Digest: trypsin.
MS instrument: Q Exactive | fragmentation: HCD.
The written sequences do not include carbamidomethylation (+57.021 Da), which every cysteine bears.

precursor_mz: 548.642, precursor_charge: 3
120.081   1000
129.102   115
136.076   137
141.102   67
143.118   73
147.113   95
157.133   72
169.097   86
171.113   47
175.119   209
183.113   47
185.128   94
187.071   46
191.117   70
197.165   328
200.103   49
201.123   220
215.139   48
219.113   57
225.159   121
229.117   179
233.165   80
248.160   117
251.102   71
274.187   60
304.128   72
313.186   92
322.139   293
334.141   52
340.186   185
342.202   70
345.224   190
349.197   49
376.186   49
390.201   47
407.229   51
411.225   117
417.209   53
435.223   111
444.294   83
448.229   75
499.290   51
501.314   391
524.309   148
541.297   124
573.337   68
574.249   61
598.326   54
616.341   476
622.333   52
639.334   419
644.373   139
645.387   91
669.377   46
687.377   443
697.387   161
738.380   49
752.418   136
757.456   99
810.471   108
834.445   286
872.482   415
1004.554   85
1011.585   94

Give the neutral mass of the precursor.
1642.904 Da, where the mass equals 3 times (m/z − 1.00728).

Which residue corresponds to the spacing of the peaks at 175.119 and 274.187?
The spacing of 99.068 matches valine (V), whose residue mass is 99.068.

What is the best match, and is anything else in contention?
VELAQVGLFADGVAVR (prob. 99%)

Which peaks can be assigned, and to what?
120.081 = imm. F, 616.341 = y6, 687.377 = y7, 501.314 = y5, 834.445 = y8, 201.123 = a2, 175.119 = y1, 345.224 = y3, 229.117 = b2, 697.387 = b7, 541.297 = b5, 810.471 = b8, 185.128 = internal-LA, 313.186 = internal-LAQ, 1004.554 = y10, 444.294 = y4, 143.118 = internal-GL-CO, 157.133 = internal-LA-CO, 342.202 = b3, 191.117 = internal-FA-CO, 274.187 = y2, 219.113 = internal-FA, 598.326 = y6-H2O, 334.141 = internal-FAD, 200.103 = internal-AQ, 171.113 = internal-GL, 187.071 = internal-AD